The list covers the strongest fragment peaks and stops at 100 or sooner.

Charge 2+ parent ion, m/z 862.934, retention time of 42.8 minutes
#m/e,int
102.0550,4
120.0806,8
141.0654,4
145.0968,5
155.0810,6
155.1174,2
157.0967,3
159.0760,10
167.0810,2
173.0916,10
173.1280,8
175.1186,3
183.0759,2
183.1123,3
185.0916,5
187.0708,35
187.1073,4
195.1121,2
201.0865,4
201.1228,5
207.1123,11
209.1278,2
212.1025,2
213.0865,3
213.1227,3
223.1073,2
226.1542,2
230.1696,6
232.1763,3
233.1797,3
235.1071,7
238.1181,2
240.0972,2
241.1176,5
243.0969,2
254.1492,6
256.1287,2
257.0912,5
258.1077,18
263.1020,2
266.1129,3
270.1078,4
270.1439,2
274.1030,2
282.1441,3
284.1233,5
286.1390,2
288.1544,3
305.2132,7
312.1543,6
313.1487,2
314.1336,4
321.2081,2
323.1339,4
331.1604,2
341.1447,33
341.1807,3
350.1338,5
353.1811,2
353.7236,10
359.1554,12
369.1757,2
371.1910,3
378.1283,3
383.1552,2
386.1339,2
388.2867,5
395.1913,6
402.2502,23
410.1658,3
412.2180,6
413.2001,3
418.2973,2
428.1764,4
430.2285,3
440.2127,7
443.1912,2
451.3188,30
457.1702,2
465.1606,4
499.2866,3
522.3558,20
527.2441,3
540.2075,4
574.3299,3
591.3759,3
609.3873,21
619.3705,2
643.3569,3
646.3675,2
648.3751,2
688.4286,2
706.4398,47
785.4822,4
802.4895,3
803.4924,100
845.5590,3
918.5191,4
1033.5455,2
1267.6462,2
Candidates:
1. GEATVSFDDPPSAK[TMTpro] - 99%
Modified residues: a TMTpro tag on K14 | Chemical formula: C69[13C]7H118N16[15N]2O27 | Bond coverage: 11 of 13 | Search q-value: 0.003 | Neutral mass: 1723.853 Da
Peak assignments: Imm-E (102.06) | Imm-F (120.08) | internal-AT-CO (145.10) | internal-AT-H2O (155.08) | internal-PS-CO (157.10) | a2 (159.08) | internal-PS-H2O (167.08) | internal-AT (173.09) | internal-TV-CO (173.13) | internal-EA-H2O (183.08) | internal-TV-H2O (183.11) | internal-PS (185.09) | b2 (187.07) | internal-VS (187.11) | internal-PP (195.11) | internal-EA (201.09) | internal-TV (201.12) | internal-SF-CO (207.11) | internal-DP (213.09) | internal-SF (235.11) | internal-PSA-H2O (238.12) | b3-H2O (240.10) | internal-PSA (256.13) | b3 (258.11) | internal-FD (263.10) | internal-TVS-H2O (270.14) | internal-PPS (282.14) | internal-TVS (288.15) | intact tag (305.21) | a4 (331.16) | b4-H2O (341.14) | internal-SFD (350.13) | internal-PPSA (353.18) | b4 (359.16) | internal-FDD (378.13) | b5-H2O (440.21) | y1 (451.32) | internal-SFDD (465.16) | y2 (522.36) | b6-H2O (527.24) | y3-H2O (591.38) | y3 (609.39) | y4-H2O (688.43) | y4 (706.44) | y5-H2O (785.48) | y5 (803.49) | y6 (918.52) | y7 (1033.55) | y9 (1267.65)

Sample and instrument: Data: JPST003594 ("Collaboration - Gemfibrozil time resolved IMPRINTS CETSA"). Biological source: Homo sapiens. The sample: strain: PC3; fraction: 18. The sample was digested using trypsin. Run on Q Exactive, fragmented with HCD.